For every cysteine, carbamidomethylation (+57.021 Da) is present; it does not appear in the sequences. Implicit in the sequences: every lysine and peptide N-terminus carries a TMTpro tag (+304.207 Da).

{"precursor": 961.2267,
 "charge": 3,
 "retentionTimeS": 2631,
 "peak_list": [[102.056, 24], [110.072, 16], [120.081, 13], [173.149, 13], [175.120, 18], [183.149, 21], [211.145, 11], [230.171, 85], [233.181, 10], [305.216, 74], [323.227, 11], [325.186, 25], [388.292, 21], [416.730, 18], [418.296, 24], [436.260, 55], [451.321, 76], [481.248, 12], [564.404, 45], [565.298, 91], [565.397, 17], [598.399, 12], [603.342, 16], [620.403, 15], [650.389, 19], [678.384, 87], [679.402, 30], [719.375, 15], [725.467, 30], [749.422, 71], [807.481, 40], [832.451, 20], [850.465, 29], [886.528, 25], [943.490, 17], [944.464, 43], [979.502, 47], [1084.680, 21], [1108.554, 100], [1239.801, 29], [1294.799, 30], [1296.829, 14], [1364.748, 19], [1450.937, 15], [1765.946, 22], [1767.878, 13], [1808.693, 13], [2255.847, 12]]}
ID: MEIATEEPLNPIKQDIK
Est. probability: 99%
Other candidates: -
Mass error: +4.5 ppm
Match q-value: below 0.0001
Protein match: Inorganic pyrophosphatase 2, mitochondrial (Ppa2, Q91VM9)
Taxon: Mus musculus
Measured neutral mass: 2880.658 Da
Ions assigned: E immonium 102.056; int PL-CO 183.149; int PL 211.145; cleaved tag 305.216; int PLN 325.186; b(1) 436.260; y(1) 451.321; y(2) 564.404; b(2) 565.298; y(5)^2 620.403; a(3) 650.389; b(3) 678.384; y(7)^2 725.467; b(4) 749.422; y(4) 807.481; b(5)-H2O 832.451; b(5) 850.465; int PIKQD 886.528; b(6) 979.502; b(7) 1108.554; y(5) 1239.801

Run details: The origin of the sample is Mus musculus. Conditions of this sample: material: medial prefrontal cortex. The peptides result from digestion with trypsin. Instrument: Orbitrap Fusion Lumos.